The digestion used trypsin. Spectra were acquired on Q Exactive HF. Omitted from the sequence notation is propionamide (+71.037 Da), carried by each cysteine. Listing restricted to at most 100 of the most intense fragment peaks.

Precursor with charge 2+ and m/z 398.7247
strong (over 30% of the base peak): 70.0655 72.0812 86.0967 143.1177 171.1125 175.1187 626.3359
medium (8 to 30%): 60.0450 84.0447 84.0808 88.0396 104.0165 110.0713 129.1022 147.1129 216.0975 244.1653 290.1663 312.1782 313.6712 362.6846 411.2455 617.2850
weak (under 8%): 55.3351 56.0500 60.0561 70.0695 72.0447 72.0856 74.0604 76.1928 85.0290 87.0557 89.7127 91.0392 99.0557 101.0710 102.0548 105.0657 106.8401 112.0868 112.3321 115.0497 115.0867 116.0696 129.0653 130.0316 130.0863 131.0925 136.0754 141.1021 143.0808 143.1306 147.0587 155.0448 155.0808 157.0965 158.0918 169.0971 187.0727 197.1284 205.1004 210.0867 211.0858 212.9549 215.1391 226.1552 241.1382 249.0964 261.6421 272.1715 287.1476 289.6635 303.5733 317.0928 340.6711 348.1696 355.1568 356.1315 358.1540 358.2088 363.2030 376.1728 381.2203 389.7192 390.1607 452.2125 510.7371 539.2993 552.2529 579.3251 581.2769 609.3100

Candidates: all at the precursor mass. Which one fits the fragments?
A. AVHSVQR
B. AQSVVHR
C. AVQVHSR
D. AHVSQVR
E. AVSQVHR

Candidate E. b and y ion matches: 5 for A, 4 for B, 5 for C, 2 for D and 8 for E.

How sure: confident, 99%
Assigned peaks: [(143.1177, "a2+"), (626.3359, "y5+"), (72.0812, "immonium V"), (175.1187, "y1+"), (171.1125, "b2+"), (313.6712, "y5++"), (411.2455, "y3+"), (110.0713, "immonium H"), (312.1782, "y2+"), (216.0975, "internal SQ"), (60.0450, "immonium S"), (84.0447, "immonium Q-NH3"), (112.0868, "immonium R-NH3"), (539.2993, "y4+"), (261.6421, "y4-NH3++"), (389.7192, "precursor-H2O++"), (158.0918, "y1-NH3+"), (101.0710, "immonium Q"), (363.2030, "y6++"), (609.3100, "y5-NH3+")]